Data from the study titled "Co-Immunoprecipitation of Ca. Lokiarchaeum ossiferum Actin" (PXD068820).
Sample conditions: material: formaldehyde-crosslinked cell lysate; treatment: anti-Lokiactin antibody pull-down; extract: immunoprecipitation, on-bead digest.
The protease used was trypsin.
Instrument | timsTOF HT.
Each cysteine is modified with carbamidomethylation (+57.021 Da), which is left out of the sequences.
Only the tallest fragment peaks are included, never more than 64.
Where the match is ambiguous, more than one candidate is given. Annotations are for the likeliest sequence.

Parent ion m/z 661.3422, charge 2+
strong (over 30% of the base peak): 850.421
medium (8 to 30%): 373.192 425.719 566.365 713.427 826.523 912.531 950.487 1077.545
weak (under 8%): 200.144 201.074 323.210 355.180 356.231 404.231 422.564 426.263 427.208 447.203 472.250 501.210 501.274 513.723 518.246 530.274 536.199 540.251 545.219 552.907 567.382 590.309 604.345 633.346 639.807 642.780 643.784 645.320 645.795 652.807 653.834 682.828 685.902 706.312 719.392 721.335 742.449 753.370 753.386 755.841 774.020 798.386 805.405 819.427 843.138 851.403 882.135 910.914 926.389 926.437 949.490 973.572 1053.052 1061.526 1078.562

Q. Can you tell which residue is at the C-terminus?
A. Lysine (K)

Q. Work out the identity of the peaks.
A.
404.23	y3 +AWK
590.31	y4 +W
753.37	y5 +Y
850.42	y6 +P
425.72	y6^2
949.49	y7 +V
1077.55	y8 +Q
373.19	b3 +IMQ
472.25	b4 +V
355.18	b3-H2O
447.20	internal PYW
950.49	y7 iso1

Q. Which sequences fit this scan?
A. IMQVPYWAWK
Confidence: confident, 99%
Other possibilities: -

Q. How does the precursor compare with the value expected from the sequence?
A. That is an error of +0.7 ppm, since the calculated m/z is 661.3417.